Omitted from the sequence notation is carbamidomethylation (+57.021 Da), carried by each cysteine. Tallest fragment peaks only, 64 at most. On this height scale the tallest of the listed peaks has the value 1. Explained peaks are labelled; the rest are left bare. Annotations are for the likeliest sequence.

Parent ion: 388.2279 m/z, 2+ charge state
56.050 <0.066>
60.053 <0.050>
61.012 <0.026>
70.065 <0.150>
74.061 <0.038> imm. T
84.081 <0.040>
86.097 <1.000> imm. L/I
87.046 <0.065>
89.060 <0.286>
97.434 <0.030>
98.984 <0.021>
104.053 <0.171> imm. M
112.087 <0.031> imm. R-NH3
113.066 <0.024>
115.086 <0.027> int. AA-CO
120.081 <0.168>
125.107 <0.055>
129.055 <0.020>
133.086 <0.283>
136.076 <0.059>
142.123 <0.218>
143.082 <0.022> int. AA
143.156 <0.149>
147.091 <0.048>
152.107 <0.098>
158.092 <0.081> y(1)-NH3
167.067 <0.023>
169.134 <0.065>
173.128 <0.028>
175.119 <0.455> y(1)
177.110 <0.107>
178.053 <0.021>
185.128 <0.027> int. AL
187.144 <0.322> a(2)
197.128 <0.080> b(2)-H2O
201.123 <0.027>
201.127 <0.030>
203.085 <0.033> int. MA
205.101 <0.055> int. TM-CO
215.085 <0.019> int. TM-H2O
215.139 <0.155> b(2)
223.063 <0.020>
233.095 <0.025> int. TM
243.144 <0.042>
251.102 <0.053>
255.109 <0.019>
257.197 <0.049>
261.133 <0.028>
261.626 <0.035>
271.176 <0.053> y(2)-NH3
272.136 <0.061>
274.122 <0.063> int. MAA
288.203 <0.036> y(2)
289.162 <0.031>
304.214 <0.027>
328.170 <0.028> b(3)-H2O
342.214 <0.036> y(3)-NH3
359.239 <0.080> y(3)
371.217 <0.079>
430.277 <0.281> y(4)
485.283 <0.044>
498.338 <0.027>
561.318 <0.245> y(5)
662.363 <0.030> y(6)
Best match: LTMAALR (0.99)
Mods: none
Formula: C33H62N10O9S
Monoisotopic mass: 774.4422 Da
Mass error: -1.2 ppm
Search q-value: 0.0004
Protein: NmrA-like domain-containing protein (LOC112278499, A9T4Q1)
Location: 288-294

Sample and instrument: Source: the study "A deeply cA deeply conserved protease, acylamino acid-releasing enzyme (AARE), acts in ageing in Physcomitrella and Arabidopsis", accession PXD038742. Protonema extracts; anti-GFP (GFP-Trap) immunoprecipitation of Citrine-tagged AARE; SDS-PAGE band excision or on-bead trypsin digestion, C18 StageTips; nanoLC-MS/MS on Orbitrap Q Exactive Plus; Mascot and MaxQuant label-free quantification. Recorded for this sample: organism: Physcomitrella patens. The peptides come from proteins digested with trypsin.